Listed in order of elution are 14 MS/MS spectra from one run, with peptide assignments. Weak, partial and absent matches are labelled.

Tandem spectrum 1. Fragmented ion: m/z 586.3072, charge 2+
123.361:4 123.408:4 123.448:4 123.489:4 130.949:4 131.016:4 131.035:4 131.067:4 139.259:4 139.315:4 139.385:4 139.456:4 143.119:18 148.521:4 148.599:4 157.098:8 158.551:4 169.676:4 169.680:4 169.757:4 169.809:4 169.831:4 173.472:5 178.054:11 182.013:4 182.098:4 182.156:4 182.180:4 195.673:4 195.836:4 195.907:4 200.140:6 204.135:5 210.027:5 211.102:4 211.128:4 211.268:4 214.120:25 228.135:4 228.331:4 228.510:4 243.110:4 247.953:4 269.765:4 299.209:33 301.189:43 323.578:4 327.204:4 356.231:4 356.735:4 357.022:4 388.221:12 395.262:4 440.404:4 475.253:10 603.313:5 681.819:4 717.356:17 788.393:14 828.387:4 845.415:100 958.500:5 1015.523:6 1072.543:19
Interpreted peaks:
204.135	y2
301.189	y3
388.221	y4
475.253	y5
603.313	y6
717.356	y7
788.393	y8
845.415	y9
958.500	y10
1015.523	y11
1072.543	y12
157.098	b2
214.120	b3
327.204	b4
828.387	y9-NH3
299.209	a4
228.135	int GGI
243.110	int NQ
First choice: VGGIGANQSSPGK
Certainty: 99%
Not ruled out: none
Source protein: GDP-L-fucose synthase (wcaG, Q1PYG4); Taxon: Kuenenia stuttgartiensis; Observed mass: 1170.600 Da; Order not fixed by the main ion series: G12-K13

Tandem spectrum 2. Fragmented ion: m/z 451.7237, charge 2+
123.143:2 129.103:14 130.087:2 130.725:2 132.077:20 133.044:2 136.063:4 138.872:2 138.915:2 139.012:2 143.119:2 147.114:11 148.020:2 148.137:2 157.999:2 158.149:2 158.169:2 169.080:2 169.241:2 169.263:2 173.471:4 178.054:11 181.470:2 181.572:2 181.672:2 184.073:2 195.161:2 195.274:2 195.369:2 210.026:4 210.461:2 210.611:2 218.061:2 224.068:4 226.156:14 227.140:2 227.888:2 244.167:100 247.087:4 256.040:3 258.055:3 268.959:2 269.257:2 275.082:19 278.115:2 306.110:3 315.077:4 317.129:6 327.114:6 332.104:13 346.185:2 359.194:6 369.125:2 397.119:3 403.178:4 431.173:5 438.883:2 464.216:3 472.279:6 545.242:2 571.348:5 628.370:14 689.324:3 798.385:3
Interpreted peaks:
147.114	y1
244.167	y2
359.194	y3
472.279	y4
571.348	y5
628.370	y6
275.082	b2
332.104	b3
431.173	b4
129.103	y1-H2O
130.087	y1-NH3
226.156	y2-H2O
227.140	y2-NH3
258.055	b2-NH3
315.077	b3-NH3
247.087	a2
403.178	a4
218.061	int C(+57.02)G
317.129	int C(+57.02)GV
133.044	immonium C(cam)
First choice: NC(+57.02)GVIDPK
Certainty: 99%
Not ruled out: none
Observed mass: 901.433 Da; Order not fixed by the main ion series: N1-C2

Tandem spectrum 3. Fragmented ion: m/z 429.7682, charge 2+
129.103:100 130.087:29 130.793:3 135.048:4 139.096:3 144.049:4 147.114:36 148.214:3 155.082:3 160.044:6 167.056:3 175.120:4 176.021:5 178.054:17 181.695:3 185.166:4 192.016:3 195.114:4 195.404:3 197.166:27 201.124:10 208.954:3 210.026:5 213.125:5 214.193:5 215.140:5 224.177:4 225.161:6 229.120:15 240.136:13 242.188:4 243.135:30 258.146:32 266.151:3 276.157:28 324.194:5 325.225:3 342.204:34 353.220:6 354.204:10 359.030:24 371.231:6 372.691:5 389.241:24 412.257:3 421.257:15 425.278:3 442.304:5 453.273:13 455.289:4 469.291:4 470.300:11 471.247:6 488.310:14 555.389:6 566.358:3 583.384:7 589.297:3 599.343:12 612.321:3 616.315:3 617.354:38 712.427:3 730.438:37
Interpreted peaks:
147.114	y1
276.157	y2
389.241	y3
488.310	y4
617.354	y5
730.438	y6
242.188	b2
371.231	b3
470.300	b4
583.384	b5
712.427	b6
129.103	y1-H2O
130.087	y1-NH3
258.146	y2-H2O
599.343	y5-H2O
224.177	b2-H2O
225.161	b2-NH3
353.220	b3-H2O
354.204	b3-NH3
453.273	b4-NH3
566.358	b5-NH3
214.193	a2
442.304	a4
555.389	a5
421.257	prec-NH3++
201.124	int EV-CO
215.140	int IE-CO
229.120	int EV
243.135	int IE
324.194	int IEV-H2O
342.204	int IEV
455.289	int IEVI
471.247	int EVIE
First choice: KIEVIEK
Certainty: 99%
Not ruled out: none
Observed mass: 857.522 Da; Order not fixed by the main ion series: none

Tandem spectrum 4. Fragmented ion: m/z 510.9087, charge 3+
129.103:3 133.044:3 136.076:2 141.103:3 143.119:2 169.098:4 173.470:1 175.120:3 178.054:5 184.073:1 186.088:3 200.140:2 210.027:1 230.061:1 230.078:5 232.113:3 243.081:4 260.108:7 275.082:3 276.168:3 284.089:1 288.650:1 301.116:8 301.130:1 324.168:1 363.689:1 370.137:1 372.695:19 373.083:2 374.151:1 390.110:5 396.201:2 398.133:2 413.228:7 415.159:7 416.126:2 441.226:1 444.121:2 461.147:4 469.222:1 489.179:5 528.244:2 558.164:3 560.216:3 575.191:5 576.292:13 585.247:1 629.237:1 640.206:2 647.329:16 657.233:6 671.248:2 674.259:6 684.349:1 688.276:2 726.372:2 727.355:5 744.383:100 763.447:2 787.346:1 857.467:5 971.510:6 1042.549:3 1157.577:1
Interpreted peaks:
175.120	y1
276.168	y2
413.228	y3
576.292	y4
288.650	y4++
647.329	y5
324.168	y5++
744.383	y6
372.695	y6++
857.467	y7
971.510	y8
1042.549	y9
1157.577	y10
260.108	b2
374.151	b3
489.179	b4
560.216	b5
674.259	b6
787.346	b7
396.201	y3-NH3
726.372	y6-H2O
727.355	y6-NH3
363.689	y6-H2O++
657.233	b6-NH3
232.113	a2
141.103	int PA-CO
169.098	int PA
186.088	int AN
230.078	int ND
275.082	int C(+57.02)N
301.116	int NDA
301.130	int YH
390.110	int C(+57.02)ND
415.159	int NDAN
461.147	int C(+57.02)NDA
469.222	int PAYH
133.044	immonium C(cam)
136.076	immonium Y
First choice: VC(+57.02)NDANIPAYHTR
Certainty: 99%
Not ruled out: none
Source protein: Glutamate-1-semialdehyde 2,1-aminomutase (hemL, Q1Q3G1); Taxon: Kuenenia stuttgartiensis; Observed mass: 1529.704 Da; Order not fixed by the main ion series: V1-C2

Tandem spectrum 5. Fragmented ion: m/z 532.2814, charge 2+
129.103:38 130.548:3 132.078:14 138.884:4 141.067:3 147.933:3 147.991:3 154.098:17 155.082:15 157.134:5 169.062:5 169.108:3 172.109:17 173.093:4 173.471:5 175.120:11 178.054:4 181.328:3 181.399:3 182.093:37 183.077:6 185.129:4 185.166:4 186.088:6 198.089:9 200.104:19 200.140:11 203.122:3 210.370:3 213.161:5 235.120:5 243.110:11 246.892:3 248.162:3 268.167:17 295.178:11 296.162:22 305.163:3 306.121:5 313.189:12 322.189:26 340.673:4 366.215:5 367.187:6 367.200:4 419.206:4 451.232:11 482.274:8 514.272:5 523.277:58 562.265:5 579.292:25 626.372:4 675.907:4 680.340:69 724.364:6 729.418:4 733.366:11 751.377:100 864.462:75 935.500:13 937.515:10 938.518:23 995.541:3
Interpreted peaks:
175.120	y1
322.189	y2
451.232	y3
579.292	y4
680.340	y5
340.673	y5++
751.377	y6
864.462	y7
935.500	y8
200.104	b2
313.189	b3
305.163	y2-NH3
562.265	y4-NH3
733.366	y6-H2O
367.187	y6-H2O++
182.093	b2-H2O
183.077	b2-NH3
295.178	b3-H2O
296.162	b3-NH3
366.215	b4-H2O
367.200	b4-NH3
724.364	b7-H2O
172.109	a2
523.277	prec-H2O++
155.082	int AT-H2O
157.134	int AI-CO
173.093	int AT
185.129	int AI
First choice: QAIATQEFR
Certainty: 99%
Not ruled out: none
Observed mass: 1062.548 Da; Order not fixed by the main ion series: none

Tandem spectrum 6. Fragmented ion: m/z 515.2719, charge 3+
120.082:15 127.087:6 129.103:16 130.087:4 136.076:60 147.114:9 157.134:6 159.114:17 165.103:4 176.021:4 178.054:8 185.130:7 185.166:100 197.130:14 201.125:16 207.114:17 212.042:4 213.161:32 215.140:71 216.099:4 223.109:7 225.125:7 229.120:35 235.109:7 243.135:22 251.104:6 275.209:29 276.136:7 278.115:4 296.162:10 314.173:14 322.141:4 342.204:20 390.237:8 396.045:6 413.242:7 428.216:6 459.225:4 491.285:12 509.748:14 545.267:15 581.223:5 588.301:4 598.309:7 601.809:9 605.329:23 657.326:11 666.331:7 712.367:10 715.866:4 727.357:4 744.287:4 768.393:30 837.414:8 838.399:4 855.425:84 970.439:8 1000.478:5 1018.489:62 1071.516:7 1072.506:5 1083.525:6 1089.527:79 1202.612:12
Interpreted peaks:
147.114	y1
275.209	y2
390.237	y3
491.285	y4
605.329	y5
768.393	y6
855.425	y7
428.216	y7++
1018.489	y8
509.748	y8++
1089.527	y9
545.267	y9++
1202.612	y10
601.809	y10++
666.331	y11++
715.866	y12++
213.161	b2
342.204	b3
129.103	y1-H2O
130.087	y1-NH3
588.301	y5-NH3
837.414	y7-H2O
838.399	y7-NH3
1000.478	y8-H2O
1071.516	y9-H2O
1072.506	y9-NH3
657.326	y11-H2O++
185.166	a2
157.134	int IA-CO
185.130	int IA
201.125	int VE-CO
207.114	int AY-CO
215.140	int EI-CO
216.099	int NT
223.109	int YS-CO
225.125	int EI-H2O
229.120	int VE
235.109	int AY
243.135	int EI
251.104	int YS
278.115	int YN
296.162	int EIA-H2O
314.173	int EIA
322.141	int AYS
413.242	int VEIA
459.225	int NTDK
136.076	immonium Y
First choice: IVEIAYSYNTDKK
Certainty: 99%
Not ruled out: none
Source protein: Trigger factor (tig, Q1PW16); Taxon: Kuenenia stuttgartiensis; Observed mass: 1542.794 Da; Order not fixed by the main ion series: none
Likely also present: SVFQLNEEGQTHR (3+), giving y5 598.309, y6 727.357, y8 970.439, y9 1083.525

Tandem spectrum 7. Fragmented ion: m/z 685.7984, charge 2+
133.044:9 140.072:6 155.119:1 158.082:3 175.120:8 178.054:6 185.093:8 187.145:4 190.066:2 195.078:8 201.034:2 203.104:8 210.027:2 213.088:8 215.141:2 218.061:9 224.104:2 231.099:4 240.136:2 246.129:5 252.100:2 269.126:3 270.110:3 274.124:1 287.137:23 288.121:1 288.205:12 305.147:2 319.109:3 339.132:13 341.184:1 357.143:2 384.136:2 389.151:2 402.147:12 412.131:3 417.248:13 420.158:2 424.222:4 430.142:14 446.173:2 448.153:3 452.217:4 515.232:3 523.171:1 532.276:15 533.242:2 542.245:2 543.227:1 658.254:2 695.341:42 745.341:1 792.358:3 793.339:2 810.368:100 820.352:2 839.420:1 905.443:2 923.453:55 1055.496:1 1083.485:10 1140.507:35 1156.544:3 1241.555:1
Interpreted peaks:
175.120	y1
288.205	y2
417.248	y3
532.276	y4
695.341	y5
810.368	y6
923.453	y7
1083.485	y8
542.245	y8++
1140.507	y9
1241.555	y10
231.099	b2
288.121	b3
448.153	b4
792.358	y6-H2O
793.339	y6-NH3
905.443	y7-H2O
533.242	y8-H2O++
213.088	b2-H2O
270.110	b3-H2O
430.142	b4-H2O
543.227	b5-H2O
658.254	b6-H2O
203.104	a2
420.158	a4
190.066	int GC(+57.02)-CO
218.061	int GC(+57.02)
246.129	int C(+57.02)I-CO
274.124	int C(+57.02)I
319.109	int TGC(+57.02)
389.151	int C(+57.02)ID
446.173	int GC(+57.02)ID
523.171	int DYDE
133.044	immonium C(cam)
First choice: ETGC(+57.02)IDYDELR
Certainty: 99%
Not ruled out: none
Source protein: Serine hydroxymethyltransferase (glyA, A0A2C9CE24); Taxon: Kuenenia stuttgartiensis; Observed mass: 1369.582 Da; Order not fixed by the main ion series: none

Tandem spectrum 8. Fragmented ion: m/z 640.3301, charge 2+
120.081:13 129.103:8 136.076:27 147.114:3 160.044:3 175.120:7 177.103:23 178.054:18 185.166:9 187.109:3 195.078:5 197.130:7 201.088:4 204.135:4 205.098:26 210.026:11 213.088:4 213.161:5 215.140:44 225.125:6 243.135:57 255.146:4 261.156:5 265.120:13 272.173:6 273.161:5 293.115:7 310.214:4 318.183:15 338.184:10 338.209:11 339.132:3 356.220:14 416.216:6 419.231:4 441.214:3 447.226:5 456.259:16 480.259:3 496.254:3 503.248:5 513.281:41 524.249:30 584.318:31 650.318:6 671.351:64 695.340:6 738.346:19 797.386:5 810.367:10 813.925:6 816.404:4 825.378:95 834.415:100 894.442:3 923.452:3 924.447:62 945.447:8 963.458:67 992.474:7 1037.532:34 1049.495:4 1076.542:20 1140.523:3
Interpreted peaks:
175.120	y1
338.184	y2
524.249	y4
738.346	y6
825.378	y7
924.447	y8
1037.532	y9
243.135	b2
356.220	b3
225.125	b2-H2O
338.209	b3-H2O
215.140	a2
136.076	immonium Y
First choice: EIIVSVDGEYR
Certainty: 99%
Not ruled out: none
Source protein: Exported protein (KsCSTR_21230, Q1Q303); Taxon: Kuenenia stuttgartiensis; Observed mass: 1278.646 Da; Order not fixed by the main ion series: E1-I2, V6-D7, G8-E9
Likely also present: GFLEYSAGPSPR (2+), giving b2 205.098, y2 272.173, b3 318.183, b4 447.226, y4 456.259, y5 513.281, y6 584.318, y7 671.351, y8 834.415, y9 963.458, y10 1076.542

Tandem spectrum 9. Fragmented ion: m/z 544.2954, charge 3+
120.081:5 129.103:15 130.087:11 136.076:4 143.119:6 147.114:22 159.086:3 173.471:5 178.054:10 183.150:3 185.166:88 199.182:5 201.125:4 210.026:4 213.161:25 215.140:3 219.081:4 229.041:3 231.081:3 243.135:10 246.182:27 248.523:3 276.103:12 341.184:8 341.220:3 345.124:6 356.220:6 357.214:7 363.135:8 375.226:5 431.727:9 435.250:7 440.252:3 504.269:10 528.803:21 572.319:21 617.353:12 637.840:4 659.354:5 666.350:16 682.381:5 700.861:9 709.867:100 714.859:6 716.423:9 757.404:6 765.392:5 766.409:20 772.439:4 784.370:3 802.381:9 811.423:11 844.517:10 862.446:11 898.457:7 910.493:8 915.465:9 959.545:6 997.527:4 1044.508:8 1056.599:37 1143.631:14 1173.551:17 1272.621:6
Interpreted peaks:
147.114	y1
246.182	y2
375.226	y3
504.269	y4
617.353	y5
716.423	y6
844.517	y7
959.545	y8
1056.599	y9
528.803	y9++
1143.631	y10
572.319	y10++
637.840	y11++
666.350	y12++
709.867	y13++
766.409	y14++
213.161	b2
357.214	b4
915.465	b9
129.103	y1-H2O
130.087	y1-NH3
700.861	y13-H2O++
757.404	y14-H2O++
185.166	a2
201.125	int LS
215.140	int IE-CO
219.081	int MS
243.135	int IE
276.103	int SGM
341.184	int PDK
363.135	int SGMS
440.252	int PDKV
682.381	int PDKVIE
First choice: VLSGMSPDKVIEEVK
Certainty: 99%
Not ruled out: none
Observed mass: 1629.864 Da; Order not fixed by the main ion series: none

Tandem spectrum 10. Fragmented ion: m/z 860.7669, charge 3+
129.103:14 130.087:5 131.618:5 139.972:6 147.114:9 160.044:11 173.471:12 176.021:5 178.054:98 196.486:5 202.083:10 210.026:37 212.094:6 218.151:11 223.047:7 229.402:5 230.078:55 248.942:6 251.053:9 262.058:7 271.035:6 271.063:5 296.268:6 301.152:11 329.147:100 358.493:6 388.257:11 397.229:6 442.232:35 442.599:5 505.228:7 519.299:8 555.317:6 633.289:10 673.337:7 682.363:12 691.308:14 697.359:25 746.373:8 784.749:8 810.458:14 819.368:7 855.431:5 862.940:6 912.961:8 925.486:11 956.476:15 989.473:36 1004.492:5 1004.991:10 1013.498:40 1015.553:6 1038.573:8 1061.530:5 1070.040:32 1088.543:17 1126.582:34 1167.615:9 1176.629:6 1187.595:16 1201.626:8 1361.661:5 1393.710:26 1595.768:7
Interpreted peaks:
147.114	y1
218.151	y2
388.257	y4
519.299	y5
682.363	y6
810.458	y7
925.486	y8
1038.573	y9
1167.615	y10
1393.710	y12
697.359	y12++
1595.768	y14
912.961	y16++
956.476	y17++
1013.498	y18++
1070.040	y19++
1126.582	y20++
230.078	b2
329.147	b3
442.232	b4
555.317	b5
1187.595	b11
129.103	y1-H2O
130.087	y1-NH3
1004.492	y18-H2O++
1004.991	y18-NH3++
1061.530	y19-NH3++
202.083	a2
301.152	a3
First choice: NDVLINSTKSDPEELDKYMGIAK
Certainty: 99%
Not ruled out: none
Source protein: 5-methyltetrahydrofolate:corrinoid/iron-sulfur protein co-methyltransferase (acsE, Q1PYX7); Taxon: Kuenenia stuttgartiensis; Observed mass: 2579.279 Da; Order not fixed by the main ion series: N1-D2, T8-K9, S10-D11, P12-E13, G20-I21

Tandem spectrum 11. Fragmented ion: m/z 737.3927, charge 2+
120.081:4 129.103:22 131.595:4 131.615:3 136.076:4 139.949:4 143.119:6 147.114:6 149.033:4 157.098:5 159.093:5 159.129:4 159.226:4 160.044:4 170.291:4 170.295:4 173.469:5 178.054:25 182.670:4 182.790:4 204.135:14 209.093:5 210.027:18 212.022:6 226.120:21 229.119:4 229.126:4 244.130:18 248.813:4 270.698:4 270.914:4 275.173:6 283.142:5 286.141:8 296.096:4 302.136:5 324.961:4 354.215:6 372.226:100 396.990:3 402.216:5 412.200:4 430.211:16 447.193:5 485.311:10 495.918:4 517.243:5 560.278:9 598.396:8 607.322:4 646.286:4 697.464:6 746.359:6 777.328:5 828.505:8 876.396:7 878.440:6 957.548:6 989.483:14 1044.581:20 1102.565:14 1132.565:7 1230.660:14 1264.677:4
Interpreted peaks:
147.114	y1
204.135	y2
275.173	y3
372.226	y4
485.311	y5
598.396	y6
697.464	y7
828.505	y8
957.548	y9
1044.581	y10
1230.660	y11
244.130	b2
430.211	b3
517.243	b4
646.286	b5
777.328	b6
876.396	b7
989.483	b8
1102.565	b9
129.103	y1-H2O
354.215	y4-H2O
607.322	y11-NH3++
226.120	b2-H2O
412.200	b3-H2O
402.216	a3
447.193	int SEMV
159.093	immonium W
First choice: DKWSEMVLIPAGK
Certainty: 99%
Not ruled out: none
Observed mass: 1472.771 Da; Order not fixed by the main ion series: D1-K2

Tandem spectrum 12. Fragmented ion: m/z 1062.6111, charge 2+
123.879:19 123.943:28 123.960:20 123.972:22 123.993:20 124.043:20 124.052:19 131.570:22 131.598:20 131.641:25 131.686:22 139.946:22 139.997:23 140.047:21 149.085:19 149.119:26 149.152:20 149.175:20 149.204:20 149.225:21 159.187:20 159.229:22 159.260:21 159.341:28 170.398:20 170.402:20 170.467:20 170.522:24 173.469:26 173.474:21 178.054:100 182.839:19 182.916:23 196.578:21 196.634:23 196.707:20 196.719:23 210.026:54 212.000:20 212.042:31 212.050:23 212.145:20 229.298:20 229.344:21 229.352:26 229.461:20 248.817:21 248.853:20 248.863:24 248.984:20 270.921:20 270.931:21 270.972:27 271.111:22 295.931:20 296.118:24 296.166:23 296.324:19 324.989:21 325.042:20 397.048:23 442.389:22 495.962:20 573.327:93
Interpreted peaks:
573.327	y5
First choice: LSAAPIKEIVITDSIPLSEK
Certainty: 60%
Not ruled out: none
Observed mass: 2123.208 Da

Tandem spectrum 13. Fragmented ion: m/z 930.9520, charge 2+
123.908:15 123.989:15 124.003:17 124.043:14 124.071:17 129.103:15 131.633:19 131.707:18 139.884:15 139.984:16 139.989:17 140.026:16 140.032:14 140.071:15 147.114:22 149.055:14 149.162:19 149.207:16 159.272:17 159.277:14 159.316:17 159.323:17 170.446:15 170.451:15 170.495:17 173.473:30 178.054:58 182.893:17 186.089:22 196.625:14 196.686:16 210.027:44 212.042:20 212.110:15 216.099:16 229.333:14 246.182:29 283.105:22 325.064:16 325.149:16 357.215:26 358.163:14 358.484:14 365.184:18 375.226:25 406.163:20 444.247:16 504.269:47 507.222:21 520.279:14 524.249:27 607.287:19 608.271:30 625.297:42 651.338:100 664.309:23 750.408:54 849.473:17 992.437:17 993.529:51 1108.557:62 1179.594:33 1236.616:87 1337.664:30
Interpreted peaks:
147.114	y1
246.182	y2
375.226	y3
504.269	y4
651.338	y5
750.408	y6
849.473	y7
993.529	y9
1108.557	y10
1179.594	y11
1236.616	y12
1337.664	y13
524.249	b5
625.297	b6
129.103	y1-H2O
357.215	y3-H2O
507.222	b5-NH3
607.287	b6-H2O
608.271	b6-NH3
664.309	b7-H2O
186.089	int AN
216.099	int NT
358.163	int EEV
406.163	int FEE
First choice: (-17.03)-QIANNTGADGSVVFEEVK
Certainty: 99%
Not ruled out: none
Source protein: Chaperonin GroEL (groEL, Q1PY41); Taxon: Kuenenia stuttgartiensis; Observed mass: 1859.889 Da; Order not fixed by the main ion series: Q1-N5, G10-S11

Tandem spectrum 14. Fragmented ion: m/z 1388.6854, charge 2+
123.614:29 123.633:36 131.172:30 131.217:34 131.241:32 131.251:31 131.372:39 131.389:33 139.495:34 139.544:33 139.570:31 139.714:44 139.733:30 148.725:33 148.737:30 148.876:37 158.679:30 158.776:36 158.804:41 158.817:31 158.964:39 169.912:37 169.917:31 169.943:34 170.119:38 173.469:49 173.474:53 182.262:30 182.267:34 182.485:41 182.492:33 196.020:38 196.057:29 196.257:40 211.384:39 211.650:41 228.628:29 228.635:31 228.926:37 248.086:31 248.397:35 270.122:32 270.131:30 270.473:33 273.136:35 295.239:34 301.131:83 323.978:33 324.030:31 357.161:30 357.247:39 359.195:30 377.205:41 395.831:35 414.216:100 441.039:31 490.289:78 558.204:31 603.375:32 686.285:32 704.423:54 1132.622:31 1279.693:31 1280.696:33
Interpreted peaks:
377.205	y3
490.289	y4
603.375	y5
704.423	y6
1132.622	y10
1279.693	y11
301.131	b2
414.216	b3
359.195	y3-H2O
273.136	a2
357.161	int PVC(+57.02)
686.285	int PVC(+57.02)EAE
1280.696	y11 M+1
First choice: NWLPVC(+57.02)EAENGQVFTNNVTIIETK
Certainty: 90%
Not ruled out: none
Observed mass: 2775.356 Da; Order not fixed by the main ion series: N1-W2, P4-V13, T15-V18, E22-K24

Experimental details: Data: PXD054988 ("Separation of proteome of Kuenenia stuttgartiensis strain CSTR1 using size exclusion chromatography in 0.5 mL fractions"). Species: Candidatus Kuenenia stuttgartensis. Sample details: run type: fraction series; strain: CSTR1; material: cell extract; extract: size exclusion fraction F18 (0.5 mL); fraction: F18. The digestion used trypsin. Spectra were recorded on Orbitrap Fusion using HCD fragmentation.